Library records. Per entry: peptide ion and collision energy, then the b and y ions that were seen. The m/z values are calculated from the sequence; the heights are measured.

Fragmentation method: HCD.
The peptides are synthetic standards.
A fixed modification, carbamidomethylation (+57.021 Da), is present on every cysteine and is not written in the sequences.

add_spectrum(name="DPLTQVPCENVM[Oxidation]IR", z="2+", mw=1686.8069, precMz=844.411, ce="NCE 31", msms=[(175.1190, 80, "y1"), (213.0870, 120, "b2"), (288.2030, 20, "y2"), (326.1711, 210, "b3"), (427.2187, 160, "b4"), (435.2384, 20, "y3"), (517.7415, 100, "y8(2+)"), (534.3068, 20, "y4"), (555.2773, 190, "b5"), (567.2758, 30, "y9(2+)"), (648.3497, 30, "y5"), (654.3457, 190, "b6"), (777.3923, 20, "y6"), (937.4230, 30, "y7"), (1034.4757, 1000, "y8"), (1133.5442, 150, "y9"), (1261.6028, 90, "y10"), (1362.6504, 70, "y11"), (1475.7345, 10, "y12")])

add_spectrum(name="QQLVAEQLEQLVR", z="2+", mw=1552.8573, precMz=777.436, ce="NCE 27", msms=[(175.1190, 152, "y1"), (257.1244, 239, "b2"), (274.1874, 87, "y2"), (370.2085, 196, "b3"), (387.2714, 87, "y3"), (469.2769, 87, "b4"), (515.3300, 130, "y4"), (540.3140, 22, "b5"), (592.8353, 22, "y10(2+)"), (644.3726, 196, "y5"), (649.3774, 22, "y11(2+)"), (669.3566, 22, "b6"), (757.4567, 196, "y6"), (885.5153, 283, "y7"), (1014.5579, 391, "y8"), (1085.5950, 1000, "y9"), (1184.6633, 413, "y10"), (1297.7474, 326, "y11")])

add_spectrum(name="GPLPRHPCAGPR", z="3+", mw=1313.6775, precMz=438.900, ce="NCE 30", msms=[(155.0815, 250, "b2"), (175.1190, 60, "y1"), (268.1656, 30, "b3"), (272.1717, 10, "y2"), (329.1605, 490, "y6(2+)"), (329.6928, 20, "b6(2+)"), (397.6899, 20, "y7(2+)"), (400.2303, 160, "y4"), (475.7405, 20, "y8(2+)"), (521.3195, 100, "b5"), (524.2669, 1000, "y9(2+)"), (560.2609, 250, "y5"), (580.8089, 250, "y10(2+)"), (629.3353, 20, "y11(2+)"), (657.3137, 150, "y6"), (658.3784, 200, "b6"), (794.3726, 50, "y7")])

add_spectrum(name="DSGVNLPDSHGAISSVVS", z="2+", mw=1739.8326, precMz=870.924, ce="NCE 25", msms=[(203.0663, 56, "b2"), (205.1183, 663, "y2"), (260.0877, 169, "b3"), (304.1867, 67, "y3"), (359.1561, 461, "b4"), (473.1991, 281, "b5"), (478.2508, 112, "y5"), (575.7598, 135, "b12(2+)"), (586.2831, 1000, "b6"), (632.3018, 438, "b13(2+)"), (675.8179, 259, "b14(2+)"), (719.3339, 405, "b15(2+)"), (768.8681, 405, "b16(2+)"), (818.4023, 686, "b17(2+)"), (943.4843, 67, "y10"), (1022.4537, 56, "b10"), (1150.5123, 236, "b12"), (1155.5641, 955, "y12"), (1263.5964, 326, "b13"), (1268.6481, 112, "y13"), (1350.6284, 90, "b14"), (1382.6910, 146, "y14")])

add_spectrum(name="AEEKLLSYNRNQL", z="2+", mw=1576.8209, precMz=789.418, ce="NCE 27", msms=[(201.0870, 190, "b2"), (260.1605, 20, "y2"), (330.1296, 150, "b3"), (374.2034, 20, "y3"), (458.2245, 190, "b4"), (530.3045, 70, "y4"), (571.3086, 590, "b5"), (624.8566, 300, "y10(2+)"), (644.3475, 200, "y5"), (659.8411, 60, "b11(2+)"), (684.3926, 380, "b6"), (689.3779, 460, "y11(2+)"), (723.8704, 290, "b12(2+)"), (753.8992, 50, "y12(2+)"), (771.4247, 130, "b7"), (807.4108, 330, "y6"), (894.4428, 1000, "y7"), (934.4880, 40, "b8"), (1007.5269, 970, "y8"), (1048.5310, 20, "b9"), (1120.6110, 640, "y9"), (1204.6321, 40, "b10"), (1248.7059, 60, "y10"), (1318.6750, 40, "b11"), (1377.7485, 40, "y11")])

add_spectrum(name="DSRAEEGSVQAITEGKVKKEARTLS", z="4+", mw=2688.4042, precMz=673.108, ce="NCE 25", msms=[(530.2387, 200, "b10(2+)"), (565.7573, 400, "b11(2+)"), (587.0073, 200, "y16(3+)"), (723.9174, 800, "y13(2+)"), (780.4594, 600, "y14(2+)"), (815.9780, 1000, "y15(2+)"), (832.3431, 600, "b8"), (880.0073, 600, "y16(2+)"), (931.4116, 400, "b9")])

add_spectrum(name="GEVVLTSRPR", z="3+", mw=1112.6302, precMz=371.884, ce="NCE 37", msms=[(175.1190, 480, "y1"), (187.0713, 690, "b2"), (214.6400, 10, "y3(2+)"), (258.1561, 90, "y4(2+)"), (272.1717, 420, "y2"), (286.1397, 50, "b3"), (308.6799, 300, "y5(2+)"), (365.2219, 1000, "y6(2+)"), (414.7561, 910, "y7(2+)"), (428.2728, 40, "y3"), (464.2903, 380, "y8(2+)"), (515.3049, 170, "y4"), (616.3525, 490, "y5"), (729.4366, 360, "y6"), (828.5050, 70, "y7")])

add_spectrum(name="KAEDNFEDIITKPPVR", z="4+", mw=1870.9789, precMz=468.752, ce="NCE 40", msms=[(175.1190, 160, "y1"), (186.1237, 10, "y3(2+)"), (200.1394, 20, "b2"), (234.6501, 20, "y4(2+)"), (274.1874, 30, "y2"), (329.1819, 20, "b3"), (371.2401, 50, "y3"), (405.7634, 20, "y7(2+)"), (444.2089, 30, "b4"), (468.2929, 1000, "y4"), (558.2518, 20, "b5"), (584.3402, 10, "y10(2+)"), (596.3879, 40, "y5"), (697.4355, 90, "y6"), (810.5196, 30, "y7")])

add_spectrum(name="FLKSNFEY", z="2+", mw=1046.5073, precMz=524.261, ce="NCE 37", msms=[(182.0812, 1000, "y1"), (261.1598, 80, "b2"), (389.2547, 30, "b3"), (476.2867, 60, "b4"), (590.3297, 180, "b5"), (737.3981, 150, "b6"), (787.3621, 110, "y6"), (866.4407, 40, "b7"), (900.4462, 30, "y7")])

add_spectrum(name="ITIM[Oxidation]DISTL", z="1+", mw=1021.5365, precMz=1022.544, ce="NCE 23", msms=[(328.2231, 30, "b3"), (475.2585, 200, "b4"), (548.2926, 20, "y5"), (590.2854, 680, "b5"), (695.3280, 190, "y6"), (703.3695, 1000, "b6"), (790.4015, 260, "b7"), (808.4121, 140, "y7"), (891.4492, 170, "b8")])

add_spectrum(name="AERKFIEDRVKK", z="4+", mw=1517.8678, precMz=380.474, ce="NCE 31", msms=[(147.1128, 610, "y1"), (201.0870, 170, "b2"), (243.1452, 90, "b4(2+)"), (265.6923, 180, "y4(2+)"), (275.2078, 90, "y2"), (316.6794, 840, "b5(2+)"), (323.2057, 450, "y5(2+)"), (345.5380, 90, "y8(3+)"), (357.1881, 240, "b3"), (373.2214, 230, "b6(2+)"), (374.2762, 30, "y3"), (382.5403, 180, "b9(3+)"), (387.7271, 640, "y6(2+)"), (388.2363, 360, "y9(3+)"), (415.5630, 80, "b10(3+)"), (437.7427, 80, "b7(2+)"), (440.2700, 420, "y10(3+)"), (444.2691, 900, "y7(2+)"), (458.2614, 430, "b11(3+)"), (483.2842, 1000, "y11(3+)"), (485.2831, 960, "b4"), (495.2562, 100, "b8(2+)"), (517.8033, 230, "y8(2+)"), (530.3773, 70, "y4"), (573.3067, 160, "b9(2+)"), (581.8508, 30, "y9(2+)"), (622.8409, 30, "b10(2+)"), (632.3515, 400, "b5"), (645.4042, 210, "y5"), (745.4355, 30, "b6"), (774.4468, 450, "y6"), (887.5309, 70, "y7")])

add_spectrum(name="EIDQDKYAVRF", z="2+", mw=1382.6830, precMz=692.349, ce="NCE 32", msms=[(166.0863, 200, "y1"), (243.1339, 130, "b2"), (322.1874, 250, "y2"), (421.2558, 180, "y3"), (492.2929, 700, "y4"), (513.7720, 220, "y8(2+)"), (571.2855, 950, "y9(2+)"), (609.8093, 480, "b10(2+)"), (627.8275, 230, "y10(2+)"), (655.3562, 1000, "y5"), (783.4512, 680, "y6"), (898.4781, 630, "y7"), (1026.5367, 370, "y8"), (1141.5636, 650, "y9")])